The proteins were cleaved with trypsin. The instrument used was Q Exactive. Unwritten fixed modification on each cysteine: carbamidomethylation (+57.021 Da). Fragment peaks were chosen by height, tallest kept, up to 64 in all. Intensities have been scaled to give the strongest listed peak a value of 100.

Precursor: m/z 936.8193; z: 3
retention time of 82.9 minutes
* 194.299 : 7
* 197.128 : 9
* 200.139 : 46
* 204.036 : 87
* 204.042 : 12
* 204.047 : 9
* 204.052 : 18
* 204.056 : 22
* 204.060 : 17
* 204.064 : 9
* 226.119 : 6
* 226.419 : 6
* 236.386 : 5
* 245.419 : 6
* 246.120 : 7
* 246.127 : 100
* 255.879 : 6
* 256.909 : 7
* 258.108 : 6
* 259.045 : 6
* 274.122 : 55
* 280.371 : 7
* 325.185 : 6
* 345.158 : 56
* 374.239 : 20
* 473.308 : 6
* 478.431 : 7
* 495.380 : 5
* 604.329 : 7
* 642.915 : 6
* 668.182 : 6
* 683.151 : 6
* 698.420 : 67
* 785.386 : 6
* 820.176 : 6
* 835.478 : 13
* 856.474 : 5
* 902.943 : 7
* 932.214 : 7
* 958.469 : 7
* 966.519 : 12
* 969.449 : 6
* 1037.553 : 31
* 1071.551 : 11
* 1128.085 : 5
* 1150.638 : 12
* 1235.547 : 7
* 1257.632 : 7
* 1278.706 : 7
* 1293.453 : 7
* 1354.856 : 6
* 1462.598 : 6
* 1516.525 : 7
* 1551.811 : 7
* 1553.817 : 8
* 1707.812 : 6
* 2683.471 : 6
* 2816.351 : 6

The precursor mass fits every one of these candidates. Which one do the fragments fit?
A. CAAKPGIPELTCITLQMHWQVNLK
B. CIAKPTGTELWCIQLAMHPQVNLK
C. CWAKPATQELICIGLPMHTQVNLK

The answer is B, CIAKPTGTELWCIQLAMHPQVNLK.

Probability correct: 0.99
Annotation: 246.127 (a2) | 698.420 (y6) | 345.158 (b3) | 274.122 (b2) | 200.139 (internal-AK) | 1037.553 (y9) | 374.239 (y3) | 835.478 (y7) | 966.519 (y8) | 1150.638 (y10) | 1071.551 (b10) | 1257.632 (b11) | 1551.811 (y13) | 1278.706 (y11) | 958.469 (b9) | 473.308 (y4) | 325.185 (internal-PQV) | 226.119 (internal-PQ)